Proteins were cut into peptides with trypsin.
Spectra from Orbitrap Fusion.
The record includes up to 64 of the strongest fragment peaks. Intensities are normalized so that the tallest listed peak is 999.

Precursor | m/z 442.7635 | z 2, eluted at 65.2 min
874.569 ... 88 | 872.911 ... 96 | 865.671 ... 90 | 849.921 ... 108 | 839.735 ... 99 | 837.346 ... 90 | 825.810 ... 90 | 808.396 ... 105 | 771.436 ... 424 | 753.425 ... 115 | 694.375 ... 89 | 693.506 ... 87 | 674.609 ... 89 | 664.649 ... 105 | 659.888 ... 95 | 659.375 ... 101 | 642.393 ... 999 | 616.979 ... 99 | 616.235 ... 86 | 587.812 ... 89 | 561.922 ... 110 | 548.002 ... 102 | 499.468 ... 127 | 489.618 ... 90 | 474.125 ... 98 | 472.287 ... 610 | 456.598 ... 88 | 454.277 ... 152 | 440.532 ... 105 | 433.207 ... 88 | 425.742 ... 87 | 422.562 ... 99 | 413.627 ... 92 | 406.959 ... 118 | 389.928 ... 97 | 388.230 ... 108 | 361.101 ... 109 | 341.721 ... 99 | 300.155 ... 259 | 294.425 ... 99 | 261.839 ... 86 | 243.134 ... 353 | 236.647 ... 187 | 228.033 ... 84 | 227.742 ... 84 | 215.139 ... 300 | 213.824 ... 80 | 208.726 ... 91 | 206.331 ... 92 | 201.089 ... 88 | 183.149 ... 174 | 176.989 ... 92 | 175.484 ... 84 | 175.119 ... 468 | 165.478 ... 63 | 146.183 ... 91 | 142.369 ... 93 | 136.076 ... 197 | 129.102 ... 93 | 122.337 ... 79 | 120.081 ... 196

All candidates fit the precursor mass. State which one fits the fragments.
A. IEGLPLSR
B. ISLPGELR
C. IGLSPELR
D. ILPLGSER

Answer: A (IEGLPLSR).

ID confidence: 98%
Peak assignments: 642.393 = y6, 472.287 = y4, 175.119 = y1, 771.436 = y7, 243.134 = b2, 215.139 = a2, 300.155 = b3, 236.647 = y4^2, 454.277 = y4-18, 753.425 = y7-18